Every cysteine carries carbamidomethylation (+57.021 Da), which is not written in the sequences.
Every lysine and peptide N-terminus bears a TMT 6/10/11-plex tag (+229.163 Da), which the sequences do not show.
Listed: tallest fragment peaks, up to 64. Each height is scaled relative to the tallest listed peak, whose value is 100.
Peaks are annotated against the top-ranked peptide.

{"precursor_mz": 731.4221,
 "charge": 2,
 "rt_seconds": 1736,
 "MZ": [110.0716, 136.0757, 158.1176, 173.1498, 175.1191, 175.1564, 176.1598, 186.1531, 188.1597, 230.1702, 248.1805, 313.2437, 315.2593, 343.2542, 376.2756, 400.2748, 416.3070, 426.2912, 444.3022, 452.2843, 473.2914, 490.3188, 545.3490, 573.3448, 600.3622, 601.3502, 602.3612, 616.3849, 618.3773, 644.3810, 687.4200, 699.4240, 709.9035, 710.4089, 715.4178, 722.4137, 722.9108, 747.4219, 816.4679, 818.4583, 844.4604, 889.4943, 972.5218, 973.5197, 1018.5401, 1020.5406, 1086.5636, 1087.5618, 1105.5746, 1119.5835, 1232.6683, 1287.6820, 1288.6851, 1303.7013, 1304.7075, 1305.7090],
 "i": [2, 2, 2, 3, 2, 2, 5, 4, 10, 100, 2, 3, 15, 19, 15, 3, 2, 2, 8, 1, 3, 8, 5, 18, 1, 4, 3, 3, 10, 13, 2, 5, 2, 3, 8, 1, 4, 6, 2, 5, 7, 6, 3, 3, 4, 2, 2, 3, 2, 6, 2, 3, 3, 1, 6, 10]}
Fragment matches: {"y1": 376.2756, "y2": 490.3188, "y3": 618.3773, "y4": 747.4219, "y5": 818.4583, "y6": 889.4943, "y7": 1018.5401, "y8": 1119.5835, "b1": 343.2542, "b2": 444.3022, "b3": 573.3448, "b4": 644.3810, "b5": 715.4178, "b6": 844.4604, "b7": 972.5218, "b8": 1086.5636, "y2-NH3": 473.2914, "y3-H2O": 600.3622, "y3-NH3": 601.3502, "b2-H2O": 426.2912, "a1": 315.2593, "a2": 416.3070, "a3": 545.3490, "a4": 616.3849, "a5": 687.4200, "a6": 816.4679, "precursor-H2O++": 722.4137, "precursor-NH3++": 722.9108, "cleaved tag": 230.1702, "b7 M+1": 973.5197}
Candidate sequences:
* LTEAAEQNK | 99%
Modified residues: only the fixed ones; Explained intensity: 77%; Protein: Neurofilament medium polypeptide (Nefm, P08553)

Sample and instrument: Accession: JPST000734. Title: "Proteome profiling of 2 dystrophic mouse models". Taxon: Mus musculus. Sample details: strain: C57BL/6 background; material: tibialis anterior muscle; health: mixed: healthy and Duchenne muscular dystrophy models; multiplexed genotypes: wild type, mdx, mdx52 (3 mice each); fraction: IEF fraction 52. The digesting enzyme was trypsin. Instrument = Q Exactive; fragmentation = HCD.